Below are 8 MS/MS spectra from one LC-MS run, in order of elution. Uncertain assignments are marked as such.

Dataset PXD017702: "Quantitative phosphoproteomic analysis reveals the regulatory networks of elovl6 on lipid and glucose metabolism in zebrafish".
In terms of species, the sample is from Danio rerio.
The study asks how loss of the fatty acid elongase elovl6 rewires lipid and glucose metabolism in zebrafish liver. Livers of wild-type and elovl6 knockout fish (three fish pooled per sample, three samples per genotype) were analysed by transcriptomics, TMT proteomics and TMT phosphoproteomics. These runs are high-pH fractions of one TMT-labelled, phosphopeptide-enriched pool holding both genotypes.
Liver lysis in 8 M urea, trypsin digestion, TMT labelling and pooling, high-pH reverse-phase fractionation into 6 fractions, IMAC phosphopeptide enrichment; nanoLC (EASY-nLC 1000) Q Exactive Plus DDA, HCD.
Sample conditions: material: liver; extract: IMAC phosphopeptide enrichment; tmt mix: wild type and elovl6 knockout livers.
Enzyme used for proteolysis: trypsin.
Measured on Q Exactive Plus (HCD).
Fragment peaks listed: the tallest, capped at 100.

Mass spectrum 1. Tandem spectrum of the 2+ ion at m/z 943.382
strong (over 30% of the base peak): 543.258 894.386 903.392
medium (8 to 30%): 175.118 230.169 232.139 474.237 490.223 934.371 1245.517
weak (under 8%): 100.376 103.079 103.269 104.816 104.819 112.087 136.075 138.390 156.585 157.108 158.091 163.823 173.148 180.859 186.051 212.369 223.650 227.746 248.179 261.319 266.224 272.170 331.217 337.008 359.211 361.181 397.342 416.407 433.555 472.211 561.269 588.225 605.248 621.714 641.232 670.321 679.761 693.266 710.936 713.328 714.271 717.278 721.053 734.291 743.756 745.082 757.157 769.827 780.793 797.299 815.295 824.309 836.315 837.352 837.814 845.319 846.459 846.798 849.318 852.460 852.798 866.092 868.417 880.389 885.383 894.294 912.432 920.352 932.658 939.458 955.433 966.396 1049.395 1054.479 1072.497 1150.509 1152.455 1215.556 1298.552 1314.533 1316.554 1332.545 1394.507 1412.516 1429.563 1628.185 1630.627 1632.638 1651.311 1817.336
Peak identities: y1 +R at 175.118, y2 +G at 232.139, y3 +E at 361.181, y4 +E at 490.223, y5 +D at 605.248, y6 +E at 734.291, y7 +D at 849.318, y8 +A at 920.352, y9 +E at 1049.395, y11 +PV at 1245.517, y12 +S[Phospho] at 1412.516, b1 +[TMT6plex]-E at 359.211, b2 +D at 474.237, b3 +S[Phospho] at 641.232, b5 +PV at 837.352, b6 +E at 966.396, b8 +AD at 1152.455, y1-H2O at 157.108, y1-NH3 at 158.091, y4-H2O at 472.211, y5-NH3 at 588.225, y12-H3PO4 at 1314.533, y12-H2O at 1394.507, y13-H3PO4 at 1429.563, b3-H3PO4 at 543.258, b6-H3PO4 at 868.417, b7-H3PO4 at 939.458, b8-H3PO4 at 1054.479, b10-H3PO4 at 1298.552, a1 at 331.217, precursor-H3PO4^2 at 894.386, precursor-H2O^2 at 934.371, imm(R-NH3) at 112.087, tag ion at 230.169
Peptide: [TMT6plex]-EDS[Phospho]PVEADEDEEGR
Assignment confidence: 99%
Close rivals: none in contention
Protein's organism: Danio rerio; Stretches of unproven order: P4-V5

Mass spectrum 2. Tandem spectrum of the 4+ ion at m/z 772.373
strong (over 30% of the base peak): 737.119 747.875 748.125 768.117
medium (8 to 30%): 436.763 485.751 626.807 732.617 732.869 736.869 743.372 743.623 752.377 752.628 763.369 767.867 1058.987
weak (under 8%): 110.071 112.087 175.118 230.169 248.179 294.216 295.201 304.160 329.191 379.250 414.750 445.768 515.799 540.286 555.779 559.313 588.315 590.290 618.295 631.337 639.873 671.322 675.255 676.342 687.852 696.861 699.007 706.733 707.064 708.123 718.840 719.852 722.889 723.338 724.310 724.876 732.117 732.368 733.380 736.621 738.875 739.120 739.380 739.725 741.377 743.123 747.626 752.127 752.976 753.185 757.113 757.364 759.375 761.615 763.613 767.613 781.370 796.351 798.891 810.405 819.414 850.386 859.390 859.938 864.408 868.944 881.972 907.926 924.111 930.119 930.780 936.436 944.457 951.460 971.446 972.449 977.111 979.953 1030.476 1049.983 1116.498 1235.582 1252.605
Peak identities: y1 +R at 175.118, y3 +PG at 329.191, y5 +PN at 540.286, y12 at 1252.605, y12^2 at 626.807, y13^2 +V at 676.342, y14^2 +S at 719.852, y15^2 +S at 763.369, y16^2 +A at 798.891, y17^2 +M at 864.408, y18^2 +S at 907.926, y19^2 +G at 936.436, y20^2 +S at 979.953, y21^2 +T at 1030.476, y22^2 +G at 1058.987, y23^2 +N[Deamidated] at 1116.498, b1^2 +[TMT6plex]-K[TMT6plex] at 294.216, b4^2 +TS[Phospho]N[Deamidated] at 485.751, b11^2 at 781.370, b25^3 at 971.446, y12-NH3 at 1235.582, y12-NH3^2 at 618.295, y22-H2O^2 at 1049.983, b3-H3PO4^2 at 379.250, b4-H3PO4^2 at 436.763, b6-H3PO4^2 at 515.799, b6-H2O^2 at 555.779, b7-H3PO4^2 at 559.313, b9-H3PO4^2 at 631.337, b9-H2O^2 at 671.322, b10-H3PO4^2 at 696.861, b13-H3PO4^2 at 819.414, b13-H2O^2 at 859.390, b14-H3PO4^2 at 868.944, precursor-H3PO4^4 at 747.875, precursor-H2O^4 at 767.867, precursor-NH3^4 at 768.117, imm(R-NH3) at 112.087, tag ion at 230.169, precursor-H3PO4^4 13C at 748.125
Peptide: [TMT6plex]-K[TMT6plex]TS[Phospho]N[Deamidated]GTSGSMASSVPGSNSNRPNPGR
Assignment confidence: 90%
Close rivals: none in contention
Protein's organism: Danio rerio; Stretches of unproven order: T2-S3, P15-R21, P22-N23, P24-G25

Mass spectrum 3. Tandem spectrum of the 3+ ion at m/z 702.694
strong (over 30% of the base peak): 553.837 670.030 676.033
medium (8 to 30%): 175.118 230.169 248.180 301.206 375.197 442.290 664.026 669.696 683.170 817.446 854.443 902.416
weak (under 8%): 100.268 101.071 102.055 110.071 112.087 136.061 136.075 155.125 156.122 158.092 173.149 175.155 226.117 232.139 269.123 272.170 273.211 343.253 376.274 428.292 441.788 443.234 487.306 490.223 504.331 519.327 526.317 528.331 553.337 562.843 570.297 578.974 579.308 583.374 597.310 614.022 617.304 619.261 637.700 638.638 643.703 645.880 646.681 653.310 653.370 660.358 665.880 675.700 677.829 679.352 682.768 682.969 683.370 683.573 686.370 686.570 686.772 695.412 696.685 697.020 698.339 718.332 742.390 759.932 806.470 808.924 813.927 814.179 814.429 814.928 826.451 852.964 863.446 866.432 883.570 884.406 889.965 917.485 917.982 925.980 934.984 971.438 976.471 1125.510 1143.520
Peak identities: y1 +R at 175.118, y3 +AE at 375.197, y4 +D at 490.223, y5 +E at 619.261, y6 +V at 718.332, y8 +PS at 902.416, b1 +[TMT6plex]-A at 301.206, b3 +PQ at 526.317, b4 +K[TMT6plex] at 883.570, b4^2 at 442.290, b6^2 +PG at 519.327, b11^2 at 808.924, b12^2 +D at 866.432, y1-NH3 at 158.092, y8-H2O at 884.406, y9-H3PO4 at 971.438, y11-H3PO4 at 1125.510, y14-H3PO4^2 at 854.443, b7-H3PO4^2 at 553.837, b9-H3PO4^2 at 645.880, b10-H3PO4^2 at 695.412, b11-H3PO4^2 at 759.932, b12-H3PO4^2 at 817.446, b13-H3PO4^2 at 852.964, b14-H3PO4^2 at 917.485, a1 at 273.211, precursor-H3PO4^3 at 670.030, precursor-H2O^3 at 696.685, precursor-NH3^3 at 697.020, int. PQ at 226.117, int. PQK[TMT6plex] at 583.374, imm(Q) at 101.071, imm(E) at 102.055, imm(R-NH3) at 112.087, tag ion at 230.169, b14-H3PO4^2 13C at 917.982
Peptide: [TMT6plex]-APQK[TMT6plex]PGS[Phospho]PSVEDAER
Assignment confidence: 99%
Close rivals: none in contention
Protein's organism: Danio rerio; Stretches of unproven order: P2-Q3, P5-G6, P8-S9, A13-E14

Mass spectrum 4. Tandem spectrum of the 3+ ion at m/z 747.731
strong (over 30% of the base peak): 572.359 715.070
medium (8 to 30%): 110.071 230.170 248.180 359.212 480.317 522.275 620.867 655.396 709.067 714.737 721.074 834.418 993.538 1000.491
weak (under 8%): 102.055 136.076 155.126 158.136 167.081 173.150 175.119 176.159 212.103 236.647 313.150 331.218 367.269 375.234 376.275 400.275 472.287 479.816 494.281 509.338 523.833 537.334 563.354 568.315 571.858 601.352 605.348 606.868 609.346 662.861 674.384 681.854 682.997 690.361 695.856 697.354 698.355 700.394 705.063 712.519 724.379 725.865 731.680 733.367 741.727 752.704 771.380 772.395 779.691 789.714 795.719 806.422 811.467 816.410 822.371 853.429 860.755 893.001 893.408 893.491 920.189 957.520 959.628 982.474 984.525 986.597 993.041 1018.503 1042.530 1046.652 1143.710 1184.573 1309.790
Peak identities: y1 +K[TMT6plex] at 376.275, y2^2 +K[TMT6plex] at 367.269, y4 +PE at 959.628, y4^2 at 480.317, y5 +S at 1046.652, y5^2 at 523.833, y6 +P at 1143.710, y6^2 at 572.359, b1 +[TMT6plex]-E at 359.212, b2 +Y at 522.275, b4 +PN at 733.367, b5 +T at 834.418, y6-H2O^2 at 563.354, y7-H3PO4^2 at 606.868, y8-H3PO4 at 1309.790, y8-H3PO4^2 at 655.396, y11-H3PO4^2 at 811.467, y12-H3PO4^2 at 893.001, b5-H2O at 816.410, b7-H3PO4 at 1000.491, b9-H3PO4 at 1184.573, a1 at 331.218, a2 at 494.281, a5 at 806.422, precursor-H3PO4^3 at 715.070, precursor-H2O^3 at 741.727, int. PN at 212.103, int. PNT at 313.150, imm(E) at 102.055, imm(Y) at 136.076, tag ion at 230.170
Peptide: [TMT6plex]-EYPNTPS[Phospho]PSPEK[TMT6plex]K[TMT6plex]
Assignment confidence: 99%
Close rivals: none in contention
Protein's organism: Danio rerio; Stretches of unproven order: P3-N4, P6-S7, P10-E11

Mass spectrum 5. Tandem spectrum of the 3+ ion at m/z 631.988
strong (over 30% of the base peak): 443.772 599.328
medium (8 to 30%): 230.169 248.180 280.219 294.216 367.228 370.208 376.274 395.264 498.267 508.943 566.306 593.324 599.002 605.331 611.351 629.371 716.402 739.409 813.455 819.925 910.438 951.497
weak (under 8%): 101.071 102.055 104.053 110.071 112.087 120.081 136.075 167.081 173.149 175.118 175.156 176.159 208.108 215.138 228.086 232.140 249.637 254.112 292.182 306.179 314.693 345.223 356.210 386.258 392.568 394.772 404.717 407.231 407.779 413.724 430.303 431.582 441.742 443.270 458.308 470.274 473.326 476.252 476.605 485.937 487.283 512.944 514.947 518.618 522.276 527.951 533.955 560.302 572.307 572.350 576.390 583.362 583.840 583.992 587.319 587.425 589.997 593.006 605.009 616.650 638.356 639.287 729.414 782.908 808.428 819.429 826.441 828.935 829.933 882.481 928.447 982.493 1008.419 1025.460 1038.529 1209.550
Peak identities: y1 +R at 175.118, y2 +G at 232.140, y3 +I at 345.223, y4 +I at 458.308, y5 +N at 572.350, y6 +G at 629.371, y7 +S at 716.402, y8 +P at 813.455, y8^2 at 407.231, b1 +[TMT6plex]-H at 367.228, b2 +M at 498.267, b2^2 at 249.637, b3 +L at 611.351, b3^2 at 306.179, b4 +Q at 739.409, b4^2 at 370.208, b5 +S at 826.441, b5^2 at 413.724, y9-H3PO4 at 882.481, y9-H3PO4^2 at 441.742, b5-H2O at 808.428, b5-H2O^2 at 404.717, b7-H3PO4 at 982.493, a2 at 470.274, a3 at 583.362, imm(Q) at 101.071, imm(M) at 104.053, imm(H) at 110.071, imm(R-NH3) at 112.087, tag ion at 230.169
Peptide: [TMT6plex]-HMLQSSS[Phospho]PSGNIIGR selected as M+1
Assignment confidence: 85%
Close rivals: none in contention
Protein's organism: Danio rerio; Stretches of unproven order: S6-S7

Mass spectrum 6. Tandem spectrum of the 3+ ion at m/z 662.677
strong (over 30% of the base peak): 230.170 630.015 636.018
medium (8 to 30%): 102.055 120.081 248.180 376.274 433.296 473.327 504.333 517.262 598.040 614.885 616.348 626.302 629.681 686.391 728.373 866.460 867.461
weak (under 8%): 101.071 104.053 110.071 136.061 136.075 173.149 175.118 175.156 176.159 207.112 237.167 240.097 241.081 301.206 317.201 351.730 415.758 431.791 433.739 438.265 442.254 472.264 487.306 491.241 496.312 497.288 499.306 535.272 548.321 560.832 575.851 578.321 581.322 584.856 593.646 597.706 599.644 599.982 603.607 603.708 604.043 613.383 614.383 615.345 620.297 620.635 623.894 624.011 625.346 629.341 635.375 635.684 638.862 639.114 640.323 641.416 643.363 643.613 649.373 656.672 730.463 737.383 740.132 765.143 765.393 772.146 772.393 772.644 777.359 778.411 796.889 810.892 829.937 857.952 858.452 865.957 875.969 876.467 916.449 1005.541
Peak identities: y1 +K[TMT6plex] at 376.274, y2 +G at 433.296, y3 +N[Deamidated] at 548.321, b1 +[TMT6plex]-S at 317.201, b3 +MS at 535.272, b9^2 at 629.341, b11^2 +T[Phospho]N[Deamidated] at 777.359, b3-H2O at 517.262, b6-H2O^2 at 442.254, b11-H3PO4^2 at 728.373, precursor-H3PO4^3 at 630.015, precursor-H2O^3 at 656.672, imm(Q) at 101.071, imm(E) at 102.055, imm(M) at 104.053, tag ion at 230.170
Peptide: [TMT6plex]-SMSPIRVQET[Phospho]N[Deamidated]GK[TMT6plex]
Assignment confidence: 30%
Close rivals: none in contention

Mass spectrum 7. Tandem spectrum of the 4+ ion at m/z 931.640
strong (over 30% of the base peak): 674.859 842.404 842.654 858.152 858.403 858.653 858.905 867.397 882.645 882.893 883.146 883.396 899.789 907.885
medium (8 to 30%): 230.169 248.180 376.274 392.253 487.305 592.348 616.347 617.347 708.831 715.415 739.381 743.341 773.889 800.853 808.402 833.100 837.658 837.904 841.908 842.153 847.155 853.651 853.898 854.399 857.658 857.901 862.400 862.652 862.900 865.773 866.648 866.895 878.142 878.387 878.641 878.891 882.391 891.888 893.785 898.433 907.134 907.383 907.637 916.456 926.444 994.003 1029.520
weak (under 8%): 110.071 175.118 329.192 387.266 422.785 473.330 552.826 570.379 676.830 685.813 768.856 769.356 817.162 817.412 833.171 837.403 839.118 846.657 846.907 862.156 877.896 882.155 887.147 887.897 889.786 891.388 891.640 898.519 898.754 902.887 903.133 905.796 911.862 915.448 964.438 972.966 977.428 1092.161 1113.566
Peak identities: y1 +K[TMT6plex] at 376.274, y3 +SE at 592.348, y9^2 at 708.831, b3^2 +[TMT6plex]-K[TMT6plex]VS at 387.266, b4^2 +A at 422.785, b5^2 +E at 487.305, b6^2 +M at 552.826, b7^2 +E at 617.347, b8^2 +D at 674.859, b9^2 +E at 739.381, y9-CH4SO^2 at 676.830, y10-H3PO4^2 at 743.341, y11-H3PO4^2 at 800.853, b10-H3PO4^2 at 773.889, b13-H3PO4^2 at 964.438, precursor-H3PO4^4 at 907.134, tag ion at 230.169, precursor-H3PO4^4 13C at 907.383, precursor-H3PO4^4 13C2 at 907.637, precursor-H3PO4^4 13C3 at 907.885
Peptide: [TMT6plex]-K[TMT6plex]VSAEMEDES[Phospho]S[Phospho]VDDS[Phospho]YRENM[Oxidation]DSEK[TMT6plex]
Assignment confidence: 85%
Close rivals: none in contention
Protein's organism: Danio rerio; Stretches of unproven order: K1-S3, S10-S15, Y16-D21, S22-E23

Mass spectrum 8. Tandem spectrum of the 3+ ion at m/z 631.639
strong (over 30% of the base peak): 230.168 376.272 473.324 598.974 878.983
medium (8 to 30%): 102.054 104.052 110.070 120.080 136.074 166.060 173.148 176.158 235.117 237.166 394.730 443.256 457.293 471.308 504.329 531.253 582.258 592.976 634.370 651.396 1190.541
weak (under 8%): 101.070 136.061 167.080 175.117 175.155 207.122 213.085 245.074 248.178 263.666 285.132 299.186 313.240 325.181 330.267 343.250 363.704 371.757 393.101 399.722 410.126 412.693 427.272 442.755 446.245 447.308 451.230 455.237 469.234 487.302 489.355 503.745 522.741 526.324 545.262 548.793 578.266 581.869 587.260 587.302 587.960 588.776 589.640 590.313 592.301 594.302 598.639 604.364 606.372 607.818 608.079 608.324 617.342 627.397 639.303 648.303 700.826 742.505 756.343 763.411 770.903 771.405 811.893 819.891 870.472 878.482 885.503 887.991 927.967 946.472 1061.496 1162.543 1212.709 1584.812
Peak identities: y1 +K[TMT6plex] at 376.272, y2 +P at 473.324, y2^2 at 237.166, y3 +M at 604.364, b1 +[TMT6plex]-L at 343.250, b2 +Q at 471.308, b3 +Y at 634.370, b4 +E at 763.411, b3-NH3 at 617.342, b6-H3PO4 at 946.472, b7-H3PO4 at 1061.496, b8-H3PO4 at 1190.541, a3 at 606.372, precursor-H3PO4^3 at 598.639, imm(Q) at 101.070, imm(E) at 102.054, imm(M) at 104.052, imm(Y) at 136.074, tag ion at 230.168, precursor-H3PO4^3 13C at 598.974
Peptide: [TMT6plex]-LQYES[Phospho]NDEMPK[TMT6plex] selected as M+1
Assignment confidence: 99%
Close rivals: none in contention
Protein's organism: Danio rerio; Stretches of unproven order: S5-E8